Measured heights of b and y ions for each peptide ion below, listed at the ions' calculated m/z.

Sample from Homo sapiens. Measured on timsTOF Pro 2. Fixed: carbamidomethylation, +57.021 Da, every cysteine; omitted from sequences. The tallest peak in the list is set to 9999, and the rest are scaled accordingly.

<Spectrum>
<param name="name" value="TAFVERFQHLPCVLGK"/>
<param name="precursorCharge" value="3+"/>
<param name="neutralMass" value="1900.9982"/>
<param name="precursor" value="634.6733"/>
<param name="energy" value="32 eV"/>
<mz_array>320.160 337.189 462.260 558.783 599.824 615.325 673.370 742.396 786.454 791.930 865.464 878.454 900.983 979.500</mz_array>
<intensity_array>5937 5776 8715 7167 4545 8822 3689 3476 2138 9999 5400 535 5722 1123</intensity_array>
<assignment>"b3" "y6²⁺" "y8²⁺" "b9²⁺" "y10²⁺" "b10²⁺" "y6" "y12²⁺" "y7" "y13²⁺" "y14²⁺" "b15²⁺" "y15²⁺" "b8"</assignment>
</Spectrum>

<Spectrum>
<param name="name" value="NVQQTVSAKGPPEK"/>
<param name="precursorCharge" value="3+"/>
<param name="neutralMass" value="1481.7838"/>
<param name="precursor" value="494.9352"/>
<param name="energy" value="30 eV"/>
<mz_array>276.155 342.177 470.261 507.285 527.282 571.314 635.344 655.377 726.414 813.446 912.515 1013.563 1141.621</mz_array>
<intensity_array>8027 8168 8027 9999 4436 6337 7114 4013 7182 8593 1127 3942 2394</intensity_array>
<assignment>"y2" "b3" "y4" "y10²⁺" "y5" "y11²⁺" "y12²⁺" "y6" "y7" "y8" "y9" "y10" "y11"</assignment>
</Spectrum>

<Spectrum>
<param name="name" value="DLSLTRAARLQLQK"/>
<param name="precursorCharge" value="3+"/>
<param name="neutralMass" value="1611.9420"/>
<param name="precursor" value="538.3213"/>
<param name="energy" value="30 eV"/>
<mz_array>464.290 516.314 530.282 542.341 592.865 613.354 649.407 669.896 686.383 692.923 733.926 757.420 785.499 927.573 984.559</mz_array>
<intensity_array>4087 609 5190 724 2145 4348 1594 3044 2087 3767 9999 1971 1565 1942 1999</intensity_array>
<assignment>"y8²⁺" "y4" "b5" "y9²⁺" "y10²⁺" "b11²⁺" "y11²⁺" "b12²⁺" "b6" "y12²⁺" "b13²⁺" "b7" "y6" "y8" "b9"</assignment>
</Spectrum>

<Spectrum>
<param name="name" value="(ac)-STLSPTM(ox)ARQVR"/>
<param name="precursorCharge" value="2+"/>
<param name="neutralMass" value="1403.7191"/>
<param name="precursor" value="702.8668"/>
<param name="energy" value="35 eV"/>
<mz_array>431.214 877.467 974.520 1061.552 1230.615</mz_array>
<intensity_array>5219 1739 9999 3740 3391</intensity_array>
<assignment>"b4" "y7" "y8" "y9" "b11"</assignment>
</Spectrum>

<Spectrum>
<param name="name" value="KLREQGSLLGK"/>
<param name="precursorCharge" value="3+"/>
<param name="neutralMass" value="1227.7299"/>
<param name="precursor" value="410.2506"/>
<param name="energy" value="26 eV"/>
<mz_array>317.218 400.225 430.302 456.767 494.283 513.309 517.334 527.330 550.825 574.356 655.389 702.414 712.410 799.442 912.526</mz_array>
<intensity_array>3645 4936 4741 4484 1806 3774 2517 2484 9999 2355 1774 2355 581 1645 2710</intensity_array>
<assignment>"y3" "b7²⁺" "y4" "b8²⁺" "y9²⁺" "b9²⁺" "y5" "b4" "y10²⁺" "y6" "b5" "y7" "b6" "b7" "b8"</assignment>
</Spectrum>

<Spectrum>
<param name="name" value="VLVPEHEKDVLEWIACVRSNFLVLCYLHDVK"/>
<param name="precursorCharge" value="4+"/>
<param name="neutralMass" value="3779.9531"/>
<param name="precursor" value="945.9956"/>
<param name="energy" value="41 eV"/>
<mz_array>524.268 573.802 630.353 787.914 844.456 879.975 934.445 1012.016 1047.529 1047.535 1047.547 1188.112 1197.116 1261.638 1489.275 1504.280</mz_array>
<intensity_array>9027 9999 3581 8061 6791 5371 4253 7314 1865 9999 4626 4179 7314 6342 3730 7758</intensity_array>
<assignment>"y8²⁺" "y9²⁺" "b11²⁺" "b13²⁺" "b14²⁺" "b15²⁺" "y7" "y16²⁺" "y8" "y17²⁺" "b9" "b20²⁺" "y19²⁺" "y20²⁺" "y24²⁺" "b25²⁺"</assignment>
</Spectrum>

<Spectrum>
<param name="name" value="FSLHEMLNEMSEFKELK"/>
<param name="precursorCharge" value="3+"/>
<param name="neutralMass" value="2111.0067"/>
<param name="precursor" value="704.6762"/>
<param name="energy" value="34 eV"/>
<mz_array>260.197 332.705 389.239 397.226 440.742 485.251 486.734 506.263 517.334 551.255 570.784 614.293 627.805 660.292 664.403 684.347 745.334 749.868 793.445 814.389 858.418 862.395 880.477 882.918 926.916 972.461 982.976 983.458 1011.518 1101.503 1140.561 1367.688</mz_array>
<intensity_array>7275 6908 4555 2878 5917 5131 5864 6127 7070 5024 6440 2671 6493 5078 4502 9999 2722 6596 4555 4973 2722 7275 3664 5390 1780 3247 3349 7592 3664 4292 2408 1571</intensity_array>
<assignment>"y2" "y5²⁺" "y3" "y6²⁺" "y7²⁺" "b4" "b8²⁺" "y8²⁺" "y4" "b9²⁺" "y9²⁺" "b5" "y10²⁺" "b11²⁺" "y5" "y11²⁺" "b6" "y12²⁺" "y6" "y13²⁺" "b7" "b14²⁺" "y7" "y14²⁺" "b15²⁺" "b8" "y16²⁺" "b16²⁺" "y8" "b9" "y9" "y11"</assignment>
</Spectrum>

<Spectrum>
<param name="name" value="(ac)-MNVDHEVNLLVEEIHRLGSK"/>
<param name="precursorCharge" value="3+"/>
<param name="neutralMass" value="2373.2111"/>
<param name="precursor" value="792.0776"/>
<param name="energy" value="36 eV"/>
<mz_array>288.101 291.166 349.209 387.170 404.250 470.272 491.208 502.197 534.793 547.750 560.352 584.328 604.292 639.255 640.870 653.827 697.410 697.412 718.348 754.433 768.298 782.869 803.967 810.494 867.367 868.489 907.941 937.018 939.537 981.409 985.991 994.532 1042.533 1044.066 1068.580 1071.044 1094.494 1101.087 1114.560 1167.648 1207.578 1280.732 1306.646 1435.689 1507.859</mz_array>
<intensity_array>4855 2262 2380 1857 2309 2190 6118 1476 2951 4379 3618 3547 8402 1881 1999 3786 8046 5571 2262 2119 2739 2309 1548 3952 595 857 595 7192 5263 8119 2047 9999 2380 2333 7475 2262 6811 3547 1310 1333 3000 1095 1476 2452 1071</intensity_array>
<assignment>"b2" "y3" "y6²⁺" "b3" "y4" "y8²⁺" "b8²⁺" "b4" "y9²⁺" "b9²⁺" "y5" "y10²⁺" "b10²⁺" "b5" "y11²⁺" "b11²⁺" "y6" "y12²⁺" "b12²⁺" "y13²⁺" "b6" "b13²⁺" "y14²⁺" "y7" "b7" "y15²⁺" "b15²⁺" "y16²⁺" "y8" "b8" "b16²⁺" "y17²⁺" "b17²⁺" "y18²⁺" "y9" "b18²⁺" "b9" "y19²⁺" "b19²⁺" "y10" "b10" "y11" "b11" "b12" "y13"</assignment>
</Spectrum>

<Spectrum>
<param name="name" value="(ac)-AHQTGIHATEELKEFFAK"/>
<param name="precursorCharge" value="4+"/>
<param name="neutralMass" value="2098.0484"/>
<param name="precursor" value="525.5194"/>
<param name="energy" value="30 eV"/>
<mz_array>251.114 365.218 379.172 385.216 394.196 429.714 441.758 480.220 480.238 506.279 512.287 537.242 544.760 570.800 609.281 621.324 641.329 650.326 656.843 665.823 725.372 769.424 781.914 787.385 794.392 810.425 858.422 882.508 924.978 941.460 1011.551 1088.512 1140.594 1217.555 1241.641 1312.678 1330.639</mz_array>
<intensity_array>845 1307 5048 1952 6801 4809 2455 2414 1992 1468 2073 3540 3139 2595 9999 3178 2837 4306 2394 2455 1831 4890 2314 2253 1750 805 1731 1610 1670 1691 1006 1066 1348 1086 1509 1691 181</intensity_array>
<assignment>"b2" "y3" "b3" "y6²⁺" "b7²⁺" "b8²⁺" "y7²⁺" "b4" "b9²⁺" "y8²⁺" "y4" "b5" "b10²⁺" "y9²⁺" "b11²⁺" "y10²⁺" "y5" "b6" "y11²⁺" "b12²⁺" "y12²⁺" "y6" "y13²⁺" "b7" "b14²⁺" "y14²⁺" "b8" "y7" "y16²⁺" "b16²⁺" "y8" "b10" "y9" "b11" "y10" "y11" "b12"</assignment>
</Spectrum>

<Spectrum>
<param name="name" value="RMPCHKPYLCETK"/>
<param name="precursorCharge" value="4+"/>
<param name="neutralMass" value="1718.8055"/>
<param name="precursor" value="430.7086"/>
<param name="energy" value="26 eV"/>
<mz_array>248.160 405.697 407.194 535.755 537.234 592.297 650.318 682.291 787.357 810.386 813.381 910.434</mz_array>
<intensity_array>4470 9999 7651 6147 7543 5029 6650 2290 3352 3855 1564 4523</intensity_array>
<assignment>"y2" "b6²⁺" "y6²⁺" "b8²⁺" "y4" "b9²⁺" "y5" "b5" "b12²⁺" "b6" "y6" "y7"</assignment>
</Spectrum>

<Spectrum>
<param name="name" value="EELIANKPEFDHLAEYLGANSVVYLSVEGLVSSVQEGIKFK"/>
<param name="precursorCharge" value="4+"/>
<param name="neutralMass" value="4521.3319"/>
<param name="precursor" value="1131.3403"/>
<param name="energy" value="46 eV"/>
<mz_array>259.092 372.177 422.276 485.261 592.382 611.346 712.346 760.920 768.888 804.407 849.483 868.928 895.488 948.551 950.460 992.044 1007.002 1024.531 1035.513 1035.583 1041.578 1071.031 1122.615 1128.053 1134.628 1171.569 1191.649 1227.168 1255.679 1270.637 1286.626 1312.221 1393.752 1493.792 1520.832 1618.864</mz_array>
<intensity_array>6894 9999 7377 7587 4826 1517 5312 7446 9174 9174 5585 7172 690 3447 8481 4345 9379 3034 1655 6825 7997 5790 3171 5585 2069 5932 6757 3379 8412 5864 9032 6415 6205 4758 8622 5449</intensity_array>
<assignment>"b2" "b3" "y3" "b4" "y5" "y11²⁺" "b12²⁺" "y14²⁺" "b13²⁺" "b14²⁺" "y7" "b15²⁺" "b8" "y8" "b16²⁺" "y18²⁺" "b17²⁺" "b9" "b18²⁺" "y9" "y19²⁺" "b19²⁺" "y10" "b20²⁺" "y21²⁺" "b21²⁺" "y22²⁺" "y23²⁺" "y24²⁺" "b23²⁺" "b11" "y25²⁺" "y26²⁺" "y28²⁺" "y14" "y30²⁺"</assignment>
</Spectrum>